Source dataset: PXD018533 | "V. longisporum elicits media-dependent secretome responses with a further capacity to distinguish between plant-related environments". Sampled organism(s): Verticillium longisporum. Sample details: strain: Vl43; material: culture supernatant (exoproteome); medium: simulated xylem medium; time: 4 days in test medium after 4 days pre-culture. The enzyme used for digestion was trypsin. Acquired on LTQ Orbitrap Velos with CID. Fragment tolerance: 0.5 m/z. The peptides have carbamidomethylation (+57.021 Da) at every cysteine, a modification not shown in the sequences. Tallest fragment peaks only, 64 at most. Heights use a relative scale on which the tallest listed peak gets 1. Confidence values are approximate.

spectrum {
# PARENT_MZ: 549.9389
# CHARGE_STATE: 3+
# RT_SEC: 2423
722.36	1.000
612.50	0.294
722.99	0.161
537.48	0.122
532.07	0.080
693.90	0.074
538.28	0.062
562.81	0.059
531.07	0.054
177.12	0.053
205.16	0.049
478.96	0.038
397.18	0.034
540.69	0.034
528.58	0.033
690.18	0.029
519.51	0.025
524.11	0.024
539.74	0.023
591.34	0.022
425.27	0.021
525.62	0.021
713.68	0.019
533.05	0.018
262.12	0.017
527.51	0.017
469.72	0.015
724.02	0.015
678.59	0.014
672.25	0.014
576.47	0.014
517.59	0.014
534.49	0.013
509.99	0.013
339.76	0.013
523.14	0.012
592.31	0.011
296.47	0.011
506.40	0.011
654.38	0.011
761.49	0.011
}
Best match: GFGYVSFNSIDDAKK (0.90)
Modifications: none; Chemical formula: C75H110N18O24; Precursor mass error: +0.5 ppm; Explained intensity: 66%; Residues whose order the peaks leave open: F7-K15
Fragment annotation: 177.12 a2 | 205.16 b2 | 397.18 a4 | 425.27 b4 | 519.51 y9++ | 524.11 b5 | 531.07 y14+++ | 562.81 y10++ | 612.50 y11++ | 693.90 y12++ | 722.36 y13++